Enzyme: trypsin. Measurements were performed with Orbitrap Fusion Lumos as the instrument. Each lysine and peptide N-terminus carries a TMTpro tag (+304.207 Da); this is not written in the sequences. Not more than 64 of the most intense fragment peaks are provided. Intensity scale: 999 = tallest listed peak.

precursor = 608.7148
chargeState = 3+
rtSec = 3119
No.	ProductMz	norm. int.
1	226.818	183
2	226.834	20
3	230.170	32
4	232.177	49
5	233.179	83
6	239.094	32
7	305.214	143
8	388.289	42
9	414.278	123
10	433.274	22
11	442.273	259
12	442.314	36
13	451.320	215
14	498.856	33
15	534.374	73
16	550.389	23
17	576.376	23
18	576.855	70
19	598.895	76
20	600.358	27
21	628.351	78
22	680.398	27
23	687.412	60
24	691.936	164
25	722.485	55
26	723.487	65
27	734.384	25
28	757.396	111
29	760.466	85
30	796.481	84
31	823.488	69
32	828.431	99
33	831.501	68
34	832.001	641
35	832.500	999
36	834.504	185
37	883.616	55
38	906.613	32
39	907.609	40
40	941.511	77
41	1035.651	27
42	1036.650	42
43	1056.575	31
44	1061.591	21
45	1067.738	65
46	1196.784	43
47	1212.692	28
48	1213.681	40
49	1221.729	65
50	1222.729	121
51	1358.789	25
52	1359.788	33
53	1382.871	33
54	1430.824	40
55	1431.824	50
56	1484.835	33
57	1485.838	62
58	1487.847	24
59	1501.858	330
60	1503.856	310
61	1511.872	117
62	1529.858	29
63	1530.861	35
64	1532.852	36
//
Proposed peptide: HWEAIKK (0.99)
Mods: only the fixed ones; Formula: C67[13C]21H141N15[15N]6O19; Calculated mass: 1823.1239 Da; Bonds covered: 6 of 6; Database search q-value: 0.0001; Observed mass: 1823.123 Da; Stretches of unproven order: none
Interpreted peaks: cleaved tag at 305.214, a1 at 414.278, b1 at 442.273, y2 2+ at 442.314, y1 at 451.320, y3 2+ at 498.856, y4 2+ at 534.374, y5 2+ at 598.895, a2 at 600.358, b2 at 628.351, b6 2+ at 687.412, y6 2+ at 691.936, b3 at 757.396, b4 at 828.431, y2 at 883.616, b5 at 941.511, y4 at 1067.738, y5 at 1196.784, y6 at 1382.871